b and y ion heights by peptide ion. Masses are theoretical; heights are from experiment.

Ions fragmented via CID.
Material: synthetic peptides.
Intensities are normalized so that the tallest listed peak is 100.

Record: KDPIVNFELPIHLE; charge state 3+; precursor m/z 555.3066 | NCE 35
[608.340:100] y_5
[528.790:75] b_9 2+
[721.424:53] y_6
[472.248:45] b_8 2+
[304.674:39] y_5 2+
[667.377:25] b_6
[943.488:25] b_8
[361.216:21] y_6 2+
[499.271:20] y_8 2+
[850.467:19] y_7
[702.388:17] b_12 2+
[407.727:14] b_7 2+
[1056.572:12] b_9
[814.446:11] b_7
[454.266:9] b_4
[758.930:6] b_13 2+
[398.203:5] y_3
[425.737:5] y_7 2+
[511.287:5] y_4
[277.171:4] b_5 2+
[244.129:3] b_2
[261.145:3] y_2
[334.192:3] b_6 2+
[997.535:3] y_8
[577.316:2] b_10 2+
[633.858:2] b_11 2+
[710.895:2] y_12 2+
[768.409:2] y_13 2+

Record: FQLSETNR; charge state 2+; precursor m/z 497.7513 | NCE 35
[719.368:100] y_6
[276.134:47] b_2
[606.284:42] y_5
[389.218:15] b_3
[390.210:8] y_3
[476.250:7] b_4
[519.252:6] y_4
[424.217:3] y_7 2+
[605.293:3] b_5
[289.162:2] y_2
[706.341:2] b_6
[260.130:1] y_4 2+
[847.427:1] y_7

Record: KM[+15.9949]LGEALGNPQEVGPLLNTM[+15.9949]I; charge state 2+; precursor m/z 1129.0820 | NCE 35
[1383.694:100] b_13
[874.470:94] y_8
[930.471:68] b_9
[1327.693:68] y_12
[817.449:25] y_7
[1763.936:25] b_17
[1063.535:24] b_20 2+
[1284.625:24] b_12
[1440.715:24] b_14
[1498.757:22] y_14
[973.539:21] y_9
[990.017:21] b_19 2+
[759.407:17] b_7
[1102.581:17] y_10
[1650.852:14] b_16
[1155.583:11] b_11
[1441.736:11] y_13
[939.493:10] b_18 2+
[816.428:9] b_8
[494.228:8] y_4
[607.312:8] y_5
[575.286:7] b_5
[882.472:7] b_17 2+
[1682.878:7] y_16
[1877.979:7] b_18
[646.323:6] b_6
[1027.524:6] b_10
[1611.841:6] y_15
[578.295:5] b_11 2+
[380.185:4] y_3
[769.388:4] b_15 2+
[720.396:3] y_6
[825.930:3] b_16 2+
[446.243:2] b_4
[514.266:2] b_10 2+
[1979.027:2] b_19
[1982.026:2] y_19

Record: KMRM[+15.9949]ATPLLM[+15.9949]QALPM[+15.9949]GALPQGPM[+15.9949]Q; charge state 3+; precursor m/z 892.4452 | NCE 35
[1002.019:100] b_18 2+
[759.404:56] b_13 2+
[673.297:49] y_6
[1114.575:36] b_20 2+
[1143.085:24] b_21 2+
[1158.528:24] y_11
[1265.130:22] b_23 2+
[945.501:16] b_8
[786.381:11] y_7
[702.862:9] b_12 2+
[735.364:8] b_6
[857.419:8] y_8
[881.448:8] b_15 2+
[448.186:7] y_4
[391.165:6] y_3
[667.343:5] b_11 2+
[832.417:5] b_7
[1050.545:4] b_19 2+
[1208.596:4] y_22 2+
[529.796:3] b_9 2+
[603.314:3] b_10 2+
[1061.475:3] y_10
[1191.612:3] b_22 2+
[1271.612:3] y_12
[576.245:2] y_5
[914.440:2] y_9
[1058.585:2] b_9
[1274.117:2] y_23 2+
[1470.708:2] y_14
[294.112:1] y_2
[473.254:1] b_8 2+
[807.930:1] b_14 2+
[1342.649:1] y_13

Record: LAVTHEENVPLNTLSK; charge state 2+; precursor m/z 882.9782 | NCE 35
[772.456:100] y_7
[993.500:92] b_9
[741.383:31] y_13 2+
[690.859:27] y_12 2+
[1243.653:27] y_11
[1114.610:26] y_10
[790.918:19] y_14 2+
[985.568:16] y_9
[651.346:13] b_6
[709.867:11] b_13 2+
[894.432:11] b_8
[1380.712:11] y_12
[871.525:10] y_8
[780.389:9] b_7
[522.303:7] b_5
[809.925:6] b_15 2+
[826.436:6] y_15 2+
[1203.637:6] b_11
[1531.812:6] b_14
[448.277:5] y_4
[562.320:5] y_5
[1317.680:5] b_12
[1418.727:3] b_13
[1481.759:3] y_13
[347.229:2] y_3
[497.254:2] b_9 2+
[675.404:2] y_6
[766.409:2] b_14 2+
[1090.553:2] b_10
[385.245:1] b_4
[545.780:1] b_10 2+
[659.344:1] b_12 2+
[1618.844:1] b_15